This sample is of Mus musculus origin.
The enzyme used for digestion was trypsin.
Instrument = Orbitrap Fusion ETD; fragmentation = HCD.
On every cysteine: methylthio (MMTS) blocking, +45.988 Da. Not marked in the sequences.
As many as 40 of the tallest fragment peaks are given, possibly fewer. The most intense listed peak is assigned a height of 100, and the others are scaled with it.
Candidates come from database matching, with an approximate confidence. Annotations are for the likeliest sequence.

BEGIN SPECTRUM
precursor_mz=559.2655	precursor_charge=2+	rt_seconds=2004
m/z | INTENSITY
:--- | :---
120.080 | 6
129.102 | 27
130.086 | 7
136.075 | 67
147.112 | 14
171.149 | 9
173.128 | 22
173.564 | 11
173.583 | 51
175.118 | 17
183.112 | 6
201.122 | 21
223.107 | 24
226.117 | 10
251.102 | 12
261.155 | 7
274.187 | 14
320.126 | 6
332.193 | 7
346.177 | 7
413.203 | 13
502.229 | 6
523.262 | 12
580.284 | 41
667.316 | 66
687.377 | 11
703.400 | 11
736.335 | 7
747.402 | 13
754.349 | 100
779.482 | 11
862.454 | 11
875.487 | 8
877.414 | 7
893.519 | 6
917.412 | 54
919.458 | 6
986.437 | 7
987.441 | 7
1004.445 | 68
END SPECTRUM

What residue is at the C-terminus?
Arginine (R).

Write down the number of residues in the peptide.
It contains 11 residues.

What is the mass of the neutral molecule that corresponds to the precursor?
The calculation (m/z − 1.00728) × 2 returns 1116.516 Da.

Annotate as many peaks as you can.
- imm. F, 120.080
- imm. Y, 136.075
- a2, 173.128
- y1, 175.118
- b2-18, 183.112
- b2, 201.122
- int(SY-28), 223.107
- int(SY), 251.102
- b3-18, 346.177
- y5, 523.262
- y6, 580.284
- y7, 667.316
- y8-18, 736.335
- y8, 754.349
- y9, 917.412
- y10-18, 986.437
- y10-18 M+1, 987.441
- y10, 1004.445

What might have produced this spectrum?
ISYSSGGGSFR - firm, 99%

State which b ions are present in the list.
b2.

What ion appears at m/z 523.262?
The peak at m/z 523.262 belongs to y5, i.e. the last 5 residues (GGSFR), charge 1+.